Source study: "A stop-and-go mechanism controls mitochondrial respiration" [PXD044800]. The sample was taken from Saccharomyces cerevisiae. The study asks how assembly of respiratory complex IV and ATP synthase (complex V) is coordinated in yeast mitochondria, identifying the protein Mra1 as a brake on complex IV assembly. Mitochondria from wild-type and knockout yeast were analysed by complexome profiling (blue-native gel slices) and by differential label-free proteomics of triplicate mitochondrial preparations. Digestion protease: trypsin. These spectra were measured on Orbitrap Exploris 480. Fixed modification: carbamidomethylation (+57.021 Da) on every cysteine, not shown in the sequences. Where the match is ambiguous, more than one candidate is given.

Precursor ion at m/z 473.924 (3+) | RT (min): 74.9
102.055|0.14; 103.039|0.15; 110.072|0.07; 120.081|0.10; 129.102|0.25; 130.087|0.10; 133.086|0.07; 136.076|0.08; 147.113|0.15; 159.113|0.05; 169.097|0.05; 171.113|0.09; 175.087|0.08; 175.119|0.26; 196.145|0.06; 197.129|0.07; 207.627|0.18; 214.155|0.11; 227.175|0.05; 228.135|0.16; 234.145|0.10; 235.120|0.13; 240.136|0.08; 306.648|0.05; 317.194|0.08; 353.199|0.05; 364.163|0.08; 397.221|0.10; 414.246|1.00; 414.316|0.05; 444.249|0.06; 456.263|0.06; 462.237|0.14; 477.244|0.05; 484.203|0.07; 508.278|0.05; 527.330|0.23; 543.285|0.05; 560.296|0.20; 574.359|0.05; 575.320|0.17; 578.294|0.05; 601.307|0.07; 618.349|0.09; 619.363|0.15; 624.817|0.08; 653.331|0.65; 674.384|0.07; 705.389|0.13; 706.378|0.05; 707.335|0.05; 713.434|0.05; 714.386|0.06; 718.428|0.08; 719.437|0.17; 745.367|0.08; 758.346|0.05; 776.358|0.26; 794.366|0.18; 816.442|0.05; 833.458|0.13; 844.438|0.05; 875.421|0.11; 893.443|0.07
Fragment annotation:
* 102.055 = Imm-E
* 110.072 = Imm-H
* 169.097 = int PA
* 175.119 = y(1)
* 207.627 = y(4)^2+
* 235.120 = b(2)
* 240.136 = int PAA
* 317.194 = y(3)
* 364.163 = b(3)
* 397.221 = y(4)-NH3
* 414.246 = y(4)
* 477.244 = b(4)
* 527.330 = y(5)
* 543.285 = b(10)-H2O^2+
* 578.294 = b(5)
* 707.335 = b(6)
* 713.434 = y(7)
* 776.358 = b(7)-H2O
* 794.366 = b(7)
* 875.421 = b(8)-H2O
* 893.443 = b(8)
Candidate: PHELTESVLPAAR (confidence 99%)
Modifications: none
Elemental formula: C62H102N18O20
Monoisotopic mass: 1418.7518 Da
Share of listed intensity explained: 42%
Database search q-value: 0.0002
Species: Saccharomyces cerevisiae
Measured neutral mass: 1418.750 Da
Order not shown by the fragments: P1-H2